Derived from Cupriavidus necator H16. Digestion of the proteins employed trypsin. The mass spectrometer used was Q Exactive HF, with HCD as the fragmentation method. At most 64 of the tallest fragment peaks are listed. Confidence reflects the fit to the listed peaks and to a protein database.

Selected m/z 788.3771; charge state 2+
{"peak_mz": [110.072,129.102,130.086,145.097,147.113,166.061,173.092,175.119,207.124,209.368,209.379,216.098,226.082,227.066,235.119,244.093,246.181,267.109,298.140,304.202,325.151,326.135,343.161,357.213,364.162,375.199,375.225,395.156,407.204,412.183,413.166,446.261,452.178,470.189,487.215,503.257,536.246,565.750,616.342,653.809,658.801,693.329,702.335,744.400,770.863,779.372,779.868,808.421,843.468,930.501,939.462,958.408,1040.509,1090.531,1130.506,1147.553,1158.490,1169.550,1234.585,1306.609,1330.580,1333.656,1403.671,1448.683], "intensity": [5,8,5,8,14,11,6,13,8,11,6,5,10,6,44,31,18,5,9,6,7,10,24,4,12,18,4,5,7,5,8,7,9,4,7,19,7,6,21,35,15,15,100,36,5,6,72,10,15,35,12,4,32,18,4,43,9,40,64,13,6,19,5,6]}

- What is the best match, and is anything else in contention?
  1. TAPHETMSFQAEVK	0.99

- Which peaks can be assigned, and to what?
  110.072 → immonium H
129.102 → y1-H2O
130.086 → y1-NH3
145.097 → a2
147.113 → y1
173.092 → b2
207.124 → internal PH-CO
235.119 → internal PH
246.181 → y2
267.109 → internal HE
357.213 → y3-H2O
364.162 → internal PHE
375.225 → y3
407.204 → b4
446.261 → y4
536.246 → b5
565.750 → b10^2
653.809 → y11^2
693.329 → y12-H2O^2
702.335 → y12^2
779.372 → precursor-H2O^2
779.868 → precursor-NH3^2
808.421 → y7
939.462 → y8
1040.509 → y9
1169.550 → y10
1306.609 → y11
1330.580 → b12
1403.671 → y12

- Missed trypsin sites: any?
  No missed cleavages.